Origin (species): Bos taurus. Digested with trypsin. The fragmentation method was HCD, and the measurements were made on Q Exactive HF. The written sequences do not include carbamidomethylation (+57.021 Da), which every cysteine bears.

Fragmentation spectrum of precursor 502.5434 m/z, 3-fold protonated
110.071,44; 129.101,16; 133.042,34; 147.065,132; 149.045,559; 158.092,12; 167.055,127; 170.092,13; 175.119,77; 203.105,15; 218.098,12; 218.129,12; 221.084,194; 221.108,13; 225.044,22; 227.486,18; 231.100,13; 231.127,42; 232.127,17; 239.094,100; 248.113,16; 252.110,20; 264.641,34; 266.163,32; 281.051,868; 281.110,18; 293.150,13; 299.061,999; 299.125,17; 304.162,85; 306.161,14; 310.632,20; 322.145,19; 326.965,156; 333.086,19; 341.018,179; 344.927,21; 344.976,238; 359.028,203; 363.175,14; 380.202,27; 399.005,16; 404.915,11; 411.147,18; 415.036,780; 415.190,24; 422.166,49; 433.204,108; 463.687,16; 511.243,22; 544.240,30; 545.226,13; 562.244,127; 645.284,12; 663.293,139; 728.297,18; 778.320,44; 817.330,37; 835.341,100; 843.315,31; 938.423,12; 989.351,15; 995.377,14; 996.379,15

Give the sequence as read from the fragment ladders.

At charge 3+, a precursor m/z of 502.5434 gives a neutral mass of 1504.608 Da.

From the C-terminus, the y series, with water plus one proton (19.018) as its origin:
y1 175.119: +156.101 = R
y2 304.162: +129.043 = E
y3 433.204: +129.042 = E
y4 562.244: +129.040 = E
y5 663.293: +101.049 = T
y6 778.320: +115.027 = D
y7 835.341: +57.021 = G
y8 995.377: +160.036 = C(+57.02)
Gap between the last y ion and the whole peptide (MH+): 510.24 = an open gap

Beginning at a proton (1.007), read the b ions from the N-terminus:
b2 266.163: +265.156 = a gap, perhaps H + K
b3 380.202: +114.039 = N
b4 511.243: +131.041 = M
b6 728.297: +217.054 = a gap, perhaps C(+57.02) + G
b7 843.315: +115.018 = D

Reading, N- to C-terminus: [265.156]NMCGDTEEER (unresolved stretches are given as masses).

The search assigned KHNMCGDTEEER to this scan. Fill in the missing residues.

KH weighs 265.154, for the gap of 265.156.
The peptide's calculated mass is 1504.603 Da.

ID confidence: secure
Assigned peaks: imm H = 110.071, imm C(cam) = 133.042, y1-NH3 = 158.092, y1 = 175.119, b2 = 266.163, y2 = 304.162, b3-NH3 = 363.175, b3 = 380.202, y3-H2O = 415.190, b7++ = 422.166, y3 = 433.204, b8-H2O++ = 463.687, b4 = 511.243, y4-H2O = 544.240, y4-NH3 = 545.226, y4 = 562.244, y5-H2O = 645.284, y5 = 663.293, b6 = 728.297, y6 = 778.320, y7-H2O = 817.330, y7 = 835.341, b7 = 843.315, y8 = 995.377, y8 13C = 996.379